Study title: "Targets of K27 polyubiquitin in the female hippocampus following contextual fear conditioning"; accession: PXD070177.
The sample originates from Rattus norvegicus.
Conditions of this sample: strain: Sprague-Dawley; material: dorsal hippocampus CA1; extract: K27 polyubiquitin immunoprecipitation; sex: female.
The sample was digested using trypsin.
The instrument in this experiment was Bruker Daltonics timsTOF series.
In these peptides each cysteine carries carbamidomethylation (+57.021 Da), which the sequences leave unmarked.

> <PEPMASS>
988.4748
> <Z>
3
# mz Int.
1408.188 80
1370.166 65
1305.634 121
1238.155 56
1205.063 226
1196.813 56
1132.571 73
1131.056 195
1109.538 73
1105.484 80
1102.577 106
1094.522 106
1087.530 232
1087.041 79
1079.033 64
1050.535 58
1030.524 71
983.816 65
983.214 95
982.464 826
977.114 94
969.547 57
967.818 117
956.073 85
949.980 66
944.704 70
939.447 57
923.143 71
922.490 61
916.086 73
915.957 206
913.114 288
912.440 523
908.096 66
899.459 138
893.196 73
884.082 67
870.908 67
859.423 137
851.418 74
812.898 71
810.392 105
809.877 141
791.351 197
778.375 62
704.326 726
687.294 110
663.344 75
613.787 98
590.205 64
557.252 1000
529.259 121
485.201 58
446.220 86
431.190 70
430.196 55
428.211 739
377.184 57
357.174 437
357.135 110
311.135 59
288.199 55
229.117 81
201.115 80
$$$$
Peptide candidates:
  VEQAEFSDLNLVAHANGGFSVDM(ox)EVLR: very high, 99%
Calculated monoisotopic mass: 2962.4131 Da | Precursor mass error: -3.5 ppm | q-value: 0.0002 | Species: Rattus norvegicus | Measured neutral mass: 2962.403 Da | Order not shown by the fragments: V1-E2, D8-N10, A13-A15, N16-V21, M23-V25, L26-R27
Peaks accounted for: b2 = 229.117 | y2 = 288.199 | b3 = 357.174 | b4 = 428.211 | a5 = 529.259 | b5 = 557.252 | y5 = 663.344 | b6-17 = 687.294 | b6 = 704.326 | y6 = 778.375 | b7 = 791.351 | y15^2 = 809.877 | b15^2 = 812.898 | y16^2 = 859.423 | y25^3 = 912.440 | y17^2 = 915.957 | precursor-18^3 = 982.464 | y20^2 = 1087.041 | y9-17 = 1094.522